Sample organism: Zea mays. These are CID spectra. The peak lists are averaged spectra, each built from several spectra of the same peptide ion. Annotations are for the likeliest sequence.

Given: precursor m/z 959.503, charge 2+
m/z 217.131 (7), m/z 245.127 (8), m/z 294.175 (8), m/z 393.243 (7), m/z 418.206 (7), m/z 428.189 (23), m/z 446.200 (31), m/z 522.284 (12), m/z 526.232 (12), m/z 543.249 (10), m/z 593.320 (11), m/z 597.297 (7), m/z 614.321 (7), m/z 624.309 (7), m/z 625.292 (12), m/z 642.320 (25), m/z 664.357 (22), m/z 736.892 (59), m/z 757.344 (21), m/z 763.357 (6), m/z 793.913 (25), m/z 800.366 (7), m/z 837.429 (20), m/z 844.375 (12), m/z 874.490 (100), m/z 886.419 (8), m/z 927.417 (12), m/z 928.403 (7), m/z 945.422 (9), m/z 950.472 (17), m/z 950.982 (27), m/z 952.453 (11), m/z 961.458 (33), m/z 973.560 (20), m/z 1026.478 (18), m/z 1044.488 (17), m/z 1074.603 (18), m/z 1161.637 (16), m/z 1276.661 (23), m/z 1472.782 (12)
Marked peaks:
y2	294.175
y3	393.243
y4	522.284
y5	593.320
y6	664.357
y8	874.490
y9	973.560
y10	1074.603
y11	1161.637
y12	1276.661
y14	1472.782
y14²⁺	736.892
y15²⁺	793.913
y16²⁺	837.429
b2	245.127
b4	446.200
b5	543.249
b6	642.320
b7	757.344
b8	844.375
b9	945.422
b10	1044.488
b4-H2O	428.189
b6-H2O	624.309
b6-NH3	625.292
b9-H2O	927.417
b9-NH3	928.403
b10-H2O	1026.478
a2	217.131
a4	418.206
a6	614.321
prec-NH3²⁺	950.982
Call: MISNPVN[Deamidated]STVPIAAEVFK
Certainty: 0.99
Mods: deamidation on N7; Chemical formula: C86H140N20O27S; Matched intensity: 86%; Backbone bonds with an ion: 14 of 17